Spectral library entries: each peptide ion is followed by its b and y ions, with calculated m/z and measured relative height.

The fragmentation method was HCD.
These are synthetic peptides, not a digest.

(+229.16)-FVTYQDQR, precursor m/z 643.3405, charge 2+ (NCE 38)
ion at 175.119, 14 [y1]; ion at 303.178, 100 [y2]; ion at 377.239, 23 [b1]; ion at 418.204, 1 [y3]; ion at 476.307, 16 [b2]
ion at 577.355, 17 [b3]; ion at 709.326, 2 [y5]; ion at 740.418, 7 [b4]; ion at 810.374, 5 [y6]; ion at 868.477, 4 [b5]
ion at 909.442, 5 [y7]; ion at 983.504, 18 [b6]

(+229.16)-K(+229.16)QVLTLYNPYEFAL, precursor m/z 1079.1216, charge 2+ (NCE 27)
ion at 203.139, 1 [y2]; ion at 350.207, 2 [y3]; ion at 479.250, 1 [y4]; ion at 587.428, 2 [b1]; ion at 652.921, 11 [b7 2+]
ion at 709.942, 54 [b8 2+]; ion at 715.487, 1 [b2]; ion at 739.366, 20 [y6]; ion at 758.469, 7 [b9 2+]; ion at 814.555, 4 [b3]
ion at 840.000, 21 [b10 2+]; ion at 853.409, 4 [y7]; ion at 904.522, 100 [b11 2+]; ion at 927.639, 5 [b4]; ion at 978.056, 51 [b12 2+]
ion at 1013.574, 48 [b13 2+]; ion at 1028.687, 5 [b5]; ion at 1141.771, 7 [b6]; ion at 1304.834, 10 [b7]; ion at 1418.877, 17 [b8]

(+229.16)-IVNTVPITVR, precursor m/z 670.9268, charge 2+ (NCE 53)
ion at 175.119, 100 [y1]; ion at 274.187, 16 [y2]; ion at 343.254, 87 [b1]; ion at 375.235, 8 [y3]; ion at 393.248, 9 [y7 2+]
ion at 442.323, 40 [b2]; ion at 488.319, 1 [y4]; ion at 556.366, 53 [b3]; ion at 585.372, 14 [y5]; ion at 657.413, 32 [b4]
ion at 684.440, 4 [y6]; ion at 756.482, 6 [b5]; ion at 899.531, 2 [y8]; ion at 998.599, 2 [y9]

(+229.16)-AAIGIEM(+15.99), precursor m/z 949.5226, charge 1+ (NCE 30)
ion at 166.053, 2 [y1]; ion at 295.096, 6 [y2]; ion at 301.207, 24 [b1]; ion at 372.244, 55 [b2]; ion at 465.201, 4 [y4]
ion at 485.328, 100 [b3]; ion at 542.350, 47 [b4]; ion at 578.285, 9 [y5]; ion at 649.323, 12 [y6]; ion at 655.434, 99 [b5]
ion at 784.477, 98 [b6]

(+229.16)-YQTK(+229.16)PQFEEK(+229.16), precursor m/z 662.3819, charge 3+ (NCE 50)
ion at 376.276, 71 [y1]; ion at 393.234, 100 [b1]; ion at 490.302, 10 [b4 2+]; ion at 505.318, 42 [y2]; ion at 521.292, 96 [b2]
ion at 622.340, 30 [b3]; ion at 634.361, 23 [y3]; ion at 781.429, 20 [y4]; ion at 909.488, 6 [y5]; ion at 979.598, 7 [b4]
ion at 1006.541, 27 [y6]

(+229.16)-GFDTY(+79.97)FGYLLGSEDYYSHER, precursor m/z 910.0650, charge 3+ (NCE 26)
ion at 175.119, 11 [y1]; ion at 304.162, 9 [y2]; ion at 427.693, 8 [y6 2+]; ion at 528.253, 24 [y4]; ion at 549.728, 26 [y8 2+]
ion at 593.244, 10 [y9 2+]; ion at 621.755, 50 [y10 2+]; ion at 650.335, 7 [b4]; ion at 678.297, 40 [y11 2+]; ion at 691.316, 17 [y5]
ion at 734.839, 24 [y12 2+]; ion at 816.370, 9 [y13 2+]; ion at 854.379, 20 [y6]; ion at 893.364, 17 [b5]; ion at 969.406, 24 [y7]
ion at 1040.433, 15 [b6]; ion at 1097.454, 82 [b7]; ion at 1098.449, 56 [y8]; ion at 1185.481, 24 [y9]; ion at 1242.502, 100 [y10]
ion at 1260.518, 70 [b8]; ion at 1355.586, 34 [y11]; ion at 1373.602, 35 [b9]; ion at 1468.670, 13 [y12]; ion at 1486.686, 22 [b10]

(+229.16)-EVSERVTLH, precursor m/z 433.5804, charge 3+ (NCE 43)
ion at 156.077, 100 [y1]; ion at 269.161, 4 [y2]; ion at 359.213, 30 [b1]; ion at 370.208, 2 [y3]; ion at 415.732, 29 [b5 2+]
ion at 458.281, 19 [b2]; ion at 465.266, 3 [b6 2+]; ion at 515.790, 4 [b7 2+]; ion at 545.313, 16 [b3]; ion at 674.356, 15 [b4]
ion at 830.457, 3 [b5]; ion at 841.453, 3 [y7]; ion at 940.521, 2 [y8]

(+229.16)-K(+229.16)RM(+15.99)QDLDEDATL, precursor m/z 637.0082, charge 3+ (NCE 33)
ion at 132.102, 27 [y1]; ion at 233.150, 51 [y2]; ion at 304.187, 1 [y3]; ion at 567.329, 14 [b5 2+]; ion at 623.871, 2 [b6 2+]
ion at 681.384, 17 [b7 2+]; ion at 745.906, 11 [b8 2+]; ion at 803.419, 100 [b9 2+]; ion at 838.938, 92 [b10 2+]; ion at 889.461, 25 [b11 2+]

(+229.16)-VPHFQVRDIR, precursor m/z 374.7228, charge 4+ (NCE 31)
ion at 175.119, 15 [y1]; ion at 282.179, 15 [b3 2+]; ion at 288.203, 91 [y2]; ion at 329.239, 100 [b1]; ion at 329.703, 3 [y5 2+]
ion at 355.713, 3 [b4 2+]; ion at 357.533, 3 [y8 3+]; ion at 365.220, 1 [b7 3+]; ion at 389.884, 5 [y9 3+]; ion at 393.733, 10 [y6 2+]
ion at 403.230, 5 [y3]; ion at 403.563, 9 [b8 3+]; ion at 419.742, 6 [b5 2+]; ion at 426.291, 22 [b2]; ion at 467.267, 51 [y7 2+]
ion at 469.276, 1 [b6 2+]; ion at 535.796, 14 [y8 2+]; ion at 563.350, 9 [b3]; ion at 584.323, 5 [y9 2+]